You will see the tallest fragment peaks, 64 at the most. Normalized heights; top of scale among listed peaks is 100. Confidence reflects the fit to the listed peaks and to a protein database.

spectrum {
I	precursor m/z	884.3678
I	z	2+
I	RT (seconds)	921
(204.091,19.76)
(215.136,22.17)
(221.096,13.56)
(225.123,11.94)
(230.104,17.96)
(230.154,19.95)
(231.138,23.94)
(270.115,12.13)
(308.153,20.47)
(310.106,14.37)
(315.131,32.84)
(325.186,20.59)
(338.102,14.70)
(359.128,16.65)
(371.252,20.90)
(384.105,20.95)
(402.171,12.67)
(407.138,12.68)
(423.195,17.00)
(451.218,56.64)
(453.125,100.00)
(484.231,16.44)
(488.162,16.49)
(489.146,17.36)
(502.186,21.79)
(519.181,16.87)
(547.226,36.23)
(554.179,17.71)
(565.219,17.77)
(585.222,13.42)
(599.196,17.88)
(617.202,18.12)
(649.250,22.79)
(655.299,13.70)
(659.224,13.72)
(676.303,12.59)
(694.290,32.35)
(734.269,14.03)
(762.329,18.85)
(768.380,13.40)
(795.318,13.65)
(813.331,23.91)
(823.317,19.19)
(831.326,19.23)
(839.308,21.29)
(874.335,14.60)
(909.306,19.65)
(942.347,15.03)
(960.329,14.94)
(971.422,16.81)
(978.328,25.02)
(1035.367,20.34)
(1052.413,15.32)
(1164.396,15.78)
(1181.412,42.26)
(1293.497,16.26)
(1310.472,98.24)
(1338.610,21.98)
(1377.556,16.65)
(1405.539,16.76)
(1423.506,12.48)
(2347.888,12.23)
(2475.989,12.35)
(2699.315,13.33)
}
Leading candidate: NAESYENEDEELTQP (99%)
Chemical formula: C72H106N18O34
Theoretical neutral mass: 1766.7119 Da
Precursor error: +5.2 ppm
Explained intensity: 29%
Bond coverage: 8 of 14
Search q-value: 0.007
Source protein: B-lymphocyte antigen CD19 (CD19, P15391)
Position in protein: 457-471
Species: Homo sapiens
Precursor neutral mass: 1766.721 Da
Residues whose order the peaks leave open: N1-E3, N7-D9, T13-P15
Marked peaks:
315.131: b3+
402.171: b4+
565.219: b5+
694.290: b6+
1052.413: b9+
1181.412: b10+
1310.472: b11+
1423.506: b12+
813.331: y7-H2O+
547.226: b5-H2O+
1035.367: b9-NH3+
1164.396: b10-NH3+
1405.539: b12-H2O+
488.162: int(ENED)

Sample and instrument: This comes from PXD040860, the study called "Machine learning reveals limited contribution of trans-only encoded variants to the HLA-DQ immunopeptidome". The sample analysed here came from Homo sapiens. Conditions of this sample: run type: fraction series; strain: IHW09023; material: HLA-homozygous B lymphoblastoid cells; medium: RPMI with 15% fetal bovine serum and sodium pyruvate; extract: HLA-DQ-bound peptides (SPVL3 antibody affinity eluate); fraction: RP-HPLC fraction 19. There was no protease digestion in this experiment. Which instrument? TripleTOF 5600.